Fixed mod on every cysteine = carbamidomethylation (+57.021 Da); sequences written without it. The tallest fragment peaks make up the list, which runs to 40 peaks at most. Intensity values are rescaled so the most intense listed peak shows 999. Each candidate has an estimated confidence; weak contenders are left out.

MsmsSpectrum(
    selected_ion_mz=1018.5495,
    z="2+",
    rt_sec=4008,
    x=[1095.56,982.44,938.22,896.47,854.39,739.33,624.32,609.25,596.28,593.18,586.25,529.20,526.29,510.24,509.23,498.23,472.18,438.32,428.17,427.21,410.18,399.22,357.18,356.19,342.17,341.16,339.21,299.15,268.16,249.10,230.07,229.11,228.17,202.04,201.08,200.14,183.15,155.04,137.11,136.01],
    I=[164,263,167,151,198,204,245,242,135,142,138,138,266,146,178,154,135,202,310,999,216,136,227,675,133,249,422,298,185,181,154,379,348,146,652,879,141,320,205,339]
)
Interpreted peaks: 155.04 [y(1)], 200.14 [a(2)], 228.17 [b(2)], 268.16 [y(2)], 339.21 [y(3)], 356.19 [b(3)], 357.18 [b(3) iso1], 399.22 [a(4)], 410.18 [b(4)-NH3], 427.21 [b(4)], 428.17 [b(4) iso1], 438.32 [y(4)], 498.23 [a(5)], 509.23 [b(5)-NH3], 526.29 [b(5)], 596.28 [b(6)-NH3], 624.32 [y(5)], 739.33 [y(6)], 854.39 [y(7)], 982.44 [y(8)], 1095.56 [y(9)]
Candidate: NIQAVSLTNLQDDWVAIK[+8.0142]
P(correct): 99%
Elemental formula: C84[13C]6H146N22[15N]2O29
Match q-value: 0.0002
From protein: Myosin-5 (MYO5, Q04439)
Location: 866-883
Protein's organism: Saccharomyces cerevisiae
Precursor neutral mass: 2035.084 Da
Residues whose order the peaks leave open: N1-I2, S6-N9

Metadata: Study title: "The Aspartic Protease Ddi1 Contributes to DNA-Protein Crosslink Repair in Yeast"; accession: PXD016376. Organism of origin: Saccharomyces cerevisiae. Chromatin pellets in 8 M urea, reduced/alkylated, Benzonase plus LysC then trypsin digestion, C18 desalting; 50 cm C18 nano-LC (nLC1000) on Orbitrap Fusion, HCD/EThcD fragmentation, ion-trap MS/MS, SILAC quantification. Sample conditions: material: chromatin fraction. Cleavage enzyme: trypsin. Mass spectrometer Orbitrap Fusion, fragmentation HCD. Fragments were measured at unit resolution, so match them within 0.5 m/z.